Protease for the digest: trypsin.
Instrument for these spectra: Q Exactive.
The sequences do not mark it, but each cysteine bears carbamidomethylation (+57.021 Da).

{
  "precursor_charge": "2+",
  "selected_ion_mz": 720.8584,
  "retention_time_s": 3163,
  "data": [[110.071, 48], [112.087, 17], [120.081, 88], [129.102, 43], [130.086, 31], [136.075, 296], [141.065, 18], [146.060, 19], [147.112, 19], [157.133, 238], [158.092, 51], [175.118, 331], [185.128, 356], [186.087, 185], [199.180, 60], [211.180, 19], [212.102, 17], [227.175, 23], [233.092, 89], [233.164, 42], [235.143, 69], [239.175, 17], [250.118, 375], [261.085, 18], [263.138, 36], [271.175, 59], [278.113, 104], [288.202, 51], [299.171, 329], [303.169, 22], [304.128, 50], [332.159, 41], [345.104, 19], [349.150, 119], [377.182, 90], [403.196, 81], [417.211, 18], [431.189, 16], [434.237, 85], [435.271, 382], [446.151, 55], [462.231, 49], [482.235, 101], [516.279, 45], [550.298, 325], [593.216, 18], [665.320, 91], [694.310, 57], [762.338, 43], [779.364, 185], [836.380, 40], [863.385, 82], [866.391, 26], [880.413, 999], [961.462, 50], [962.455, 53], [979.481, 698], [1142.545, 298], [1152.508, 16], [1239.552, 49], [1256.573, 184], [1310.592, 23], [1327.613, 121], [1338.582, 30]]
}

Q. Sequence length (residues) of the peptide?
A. Residue count: 12.

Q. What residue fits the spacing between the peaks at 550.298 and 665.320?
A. Delta = 115.022; match: aspartate (D) (residue mass 115.027).

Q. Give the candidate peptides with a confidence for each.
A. IANYVTNDDFIR, probability 99%

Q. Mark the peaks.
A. y1 +R = 175.118; y2 +I = 288.202; y3 +F = 435.271; y4 +D = 550.298; y5 +D = 665.320; y6 +N = 779.364; y7 +T = 880.413; y8 +V = 979.481; y9 +Y = 1142.545; y11 +AN = 1327.613; b2 +IA = 185.128; b3 +N = 299.171; b4 +Y = 462.231; y1-NH3 = 158.092; y6-NH3 = 762.338; y7-NH3 = 863.385; y8-H2O = 961.462; y8-NH3 = 962.455; y10-NH3 = 1239.552; y11-NH3 = 1310.592; a2 = 157.133; a3 = 271.175; a4 = 434.237; int(AN) = 186.087; int(YV-CO) = 235.143; int(NY-CO) = 250.118; int(YV) = 263.138; int(NY) = 278.113; int(NDD) = 345.104; int(ANY) = 349.150; int(NYV) = 377.182; int(TNDD) = 446.151; R-NH3 immonium = 112.087; F immonium = 120.081; Y immonium = 136.075

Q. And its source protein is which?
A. ATP-dependent 6-phosphofructokinase (pfkA, A0AA87TGX3, Treponema medium), residues 33 to 44.

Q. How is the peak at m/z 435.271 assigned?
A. The peak at m/z 435.271 is the ion y3, which here means the last 3 residues (FIR), charge 1+.

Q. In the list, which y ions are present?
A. y1, y2, y3, y4, y5, y6, y7, y8, y9 and y11.